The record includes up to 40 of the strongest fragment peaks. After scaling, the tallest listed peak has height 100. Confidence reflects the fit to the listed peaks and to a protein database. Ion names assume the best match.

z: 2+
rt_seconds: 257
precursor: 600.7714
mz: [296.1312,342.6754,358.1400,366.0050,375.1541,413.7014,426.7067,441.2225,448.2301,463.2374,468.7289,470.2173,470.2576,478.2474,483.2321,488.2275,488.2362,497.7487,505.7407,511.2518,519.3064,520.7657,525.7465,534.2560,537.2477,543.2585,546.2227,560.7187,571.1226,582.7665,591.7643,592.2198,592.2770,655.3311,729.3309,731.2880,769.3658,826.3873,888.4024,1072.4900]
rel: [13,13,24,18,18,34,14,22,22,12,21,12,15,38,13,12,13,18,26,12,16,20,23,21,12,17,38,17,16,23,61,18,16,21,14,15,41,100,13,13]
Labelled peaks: y4 = 375.1541, y7 = 546.2227, y10 = 731.2880, y14 = 1072.4900, b6 = 470.2576, b9 = 655.3311, b11 = 769.3658, b12 = 826.3873, b12++ = 413.7014, b14++ = 505.7407, b15++ = 534.2560, b5-H2O = 296.1312, b15-NH3++ = 525.7465, precursor-H2O++ = 591.7643
Proposed sequence: GAGGARGGAGGGPSGD
Assignment confidence: 90%
Mods: none
Chemical formula: C45H73N19O20
Precursor error: +0.3 ppm
Backbone bonds with an ion: 7 of 15
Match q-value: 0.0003
Protein: Neurogranin (Nrgn, P60761)
Measured neutral mass: 1199.528 Da
Residues whose order the peaks leave open: G1-A2, G3-R6, G7-A9, P13-S14

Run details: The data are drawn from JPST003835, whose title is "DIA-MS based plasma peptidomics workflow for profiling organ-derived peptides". Organism: Mus musculus. Protease treatment was omitted before the peptides were measured. Tandem mass spectra were obtained on timsTOF HT.